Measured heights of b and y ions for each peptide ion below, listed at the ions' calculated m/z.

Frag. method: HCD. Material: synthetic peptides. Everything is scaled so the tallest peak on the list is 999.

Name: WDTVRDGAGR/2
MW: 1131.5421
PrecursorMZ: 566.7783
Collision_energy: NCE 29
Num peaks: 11
175.119 90 y1
302.114 40 b2
360.199 310 y4
365.701 10 y7²⁺
416.225 999 y8²⁺
473.739 30 y9²⁺
475.226 50 y5
658.331 30 b5
773.358 220 b6
901.416 10 b8
958.438 50 b9

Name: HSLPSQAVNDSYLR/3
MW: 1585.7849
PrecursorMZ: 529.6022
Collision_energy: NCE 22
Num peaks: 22
175.119 40 y1
218.121 10 b4²⁺
225.098 10 b2
288.203 20 y2
325.666 190 b6²⁺
338.182 80 b3
361.185 579 b7²⁺
384.188 80 y6²⁺
410.719 150 b8²⁺
433.722 80 y7²⁺
451.266 50 y3
469.241 30 y8²⁺
522.267 60 b5
525.254 40 b10²⁺
538.298 150 y4
650.326 280 b6
653.325 240 y5
721.363 659 b7
767.368 999 y6
820.431 110 b8
866.437 250 y7
937.474 180 y8

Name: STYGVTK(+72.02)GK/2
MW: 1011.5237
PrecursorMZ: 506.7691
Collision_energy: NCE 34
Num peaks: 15
147.113 29 y1
189.087 214 b2
204.134 128 y2
302.687 11 y5²⁺
352.150 7 b3
404.250 277 y3
409.172 44 b4
412.729 54 y7²⁺
463.253 2 y8²⁺
505.298 539 y4
508.240 2 b5
604.366 218 y5
661.388 999 y6
824.451 566 y7
925.499 13 y8

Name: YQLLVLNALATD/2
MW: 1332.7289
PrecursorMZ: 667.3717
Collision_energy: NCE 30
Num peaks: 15
134.045 60 y1
235.092 999 y2
292.129 729 b2
306.130 150 y3
405.213 420 b3
419.214 50 y4
518.297 190 b4
604.294 30 y6
617.366 190 b5
717.378 50 y7
730.450 70 b6
844.493 160 b7
915.530 400 b8
1028.614 40 b9
1099.651 30 b10

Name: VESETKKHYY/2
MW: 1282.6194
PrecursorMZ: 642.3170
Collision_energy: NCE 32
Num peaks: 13
182.081 100 y1
229.118 859 b2
316.150 140 b3
345.145 480 y2
482.203 480 y3
484.745 120 y7²⁺
528.261 999 y8²⁺
551.780 519 b9²⁺
592.783 699 y9²⁺
610.298 220 y4
738.393 240 y5
839.441 360 y6
1055.516 799 y8

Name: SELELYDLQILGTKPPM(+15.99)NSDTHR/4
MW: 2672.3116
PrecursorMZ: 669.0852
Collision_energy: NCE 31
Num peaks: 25
175.119 100 y1
217.082 629 b2
330.166 220 b3
413.226 170 y3
459.209 240 b4
487.211 80 y8²⁺
528.253 40 y4
535.738 989 y9²⁺
572.293 180 b5
599.785 160 y10²⁺
650.309 90 y11²⁺
678.820 999 y12²⁺
729.327 60 y6
735.356 929 b6
791.904 440 y14²⁺
850.383 210 b7
855.933 80 y15²⁺
912.475 40 y16²⁺
963.467 100 b8
969.989 60 y17²⁺
973.416 120 y8
1051.520 40 y18²⁺
1070.468 699 y9
1091.526 120 b9
1108.062 40 y19²⁺

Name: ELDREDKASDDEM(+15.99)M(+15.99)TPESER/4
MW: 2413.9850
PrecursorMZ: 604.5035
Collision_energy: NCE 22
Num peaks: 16
309.148 90 y5²⁺
359.672 10 y6²⁺
391.194 10 y3
506.707 10 y8²⁺
517.547 60 b13³⁺
566.559 110 b14³⁺
591.570 50 y15³⁺
600.242 999 b15³⁺
617.289 360 y5
637.778 20 b11²⁺
702.300 40 b12²⁺
718.337 30 y6
775.817 70 b13²⁺
849.335 40 b14²⁺
865.372 10 y7
899.859 30 b15²⁺

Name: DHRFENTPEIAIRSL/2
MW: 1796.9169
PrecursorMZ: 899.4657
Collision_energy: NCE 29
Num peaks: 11
253.093 10 b2
563.749 10 b9²⁺
655.810 20 b11²⁺
672.440 20 y6
773.423 10 y13²⁺
790.402 20 b13²⁺
833.918 30 b14²⁺
841.952 999 y14²⁺
1113.626 10 y10
1126.491 10 b9
1389.737 10 y12

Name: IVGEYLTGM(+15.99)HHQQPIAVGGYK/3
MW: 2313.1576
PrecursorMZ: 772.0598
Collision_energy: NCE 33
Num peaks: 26
147.113 255 y1
213.160 680 b2
270.181 259 b3
310.176 145 y2
367.198 197 y3
399.224 156 b4
424.219 752 y4
523.287 431 y5
562.287 148 b5
594.325 495 y6
599.322 133 y11²⁺
627.800 124 b11²⁺
667.852 135 y12²⁺
741.370 124 y13²⁺
769.880 417 y14²⁺
804.385 68 b14²⁺
804.461 875 y8
820.404 697 y15²⁺
876.946 390 y16²⁺
932.520 174 y9
958.478 491 y17²⁺
1051.510 999 y19²⁺
1060.579 230 y10
1101.044 164 y20²⁺
1197.637 306 y11
1334.696 155 y12

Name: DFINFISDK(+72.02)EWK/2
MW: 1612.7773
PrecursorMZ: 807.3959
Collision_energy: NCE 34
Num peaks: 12
147.113 386 y1
263.103 999 b2
333.192 220 y2
376.187 121 b3
462.235 65 y3
637.298 94 b5
662.351 209 y4
777.378 177 y5
864.410 525 y6
977.494 259 y7
1124.562 146 y8
1238.605 158 y9